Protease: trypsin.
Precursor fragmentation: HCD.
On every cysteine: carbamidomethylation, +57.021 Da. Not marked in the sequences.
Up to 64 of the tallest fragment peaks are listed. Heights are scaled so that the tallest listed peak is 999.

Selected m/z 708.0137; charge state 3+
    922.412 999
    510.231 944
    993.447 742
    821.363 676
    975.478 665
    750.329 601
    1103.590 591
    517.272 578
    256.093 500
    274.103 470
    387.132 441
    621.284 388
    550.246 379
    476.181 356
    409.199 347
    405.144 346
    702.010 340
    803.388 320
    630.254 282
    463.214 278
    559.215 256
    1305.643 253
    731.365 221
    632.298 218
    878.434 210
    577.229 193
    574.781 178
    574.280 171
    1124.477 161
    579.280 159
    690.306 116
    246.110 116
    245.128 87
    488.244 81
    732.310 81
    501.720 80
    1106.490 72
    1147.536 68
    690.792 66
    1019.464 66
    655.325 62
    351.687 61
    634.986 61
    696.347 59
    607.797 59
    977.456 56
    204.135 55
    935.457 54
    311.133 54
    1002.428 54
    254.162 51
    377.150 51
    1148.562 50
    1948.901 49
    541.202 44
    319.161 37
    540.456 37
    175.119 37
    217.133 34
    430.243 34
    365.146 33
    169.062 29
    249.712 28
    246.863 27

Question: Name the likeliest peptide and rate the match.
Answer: RPRYEDSDKPFVDSPASR
Chance of being right: 0.99
Next best: none close

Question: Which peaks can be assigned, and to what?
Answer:
175.119  y1
245.128  y2-NH3
254.162  b2
351.687  b5^2+
409.199  b6^2+
430.243  y4
488.244  y9^2+
501.720  b8-NH3^2+
510.231  b8^2+
517.272  y5
574.280  b9^2+
574.781  b9^2+ 13C
632.298  y6
696.347  b11^2+
702.010  parent-H2O^3+
731.365  y7
803.388  b13^2+
878.434  y8
975.478  y9
1002.428  b8-NH3
1019.464  b8
1103.590  y10
1147.536  b9
1305.643  y12
1948.901  y17-NH3

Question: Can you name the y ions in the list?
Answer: y1, y4, y5, y6, y7, y8, y9, y10 and y12.

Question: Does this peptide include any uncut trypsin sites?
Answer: missed=1; after R3.

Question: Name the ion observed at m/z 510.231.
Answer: That's b8^2+ at m/z 510.231, in other words the first 8 residues (RPRYEDSD), charge 2+.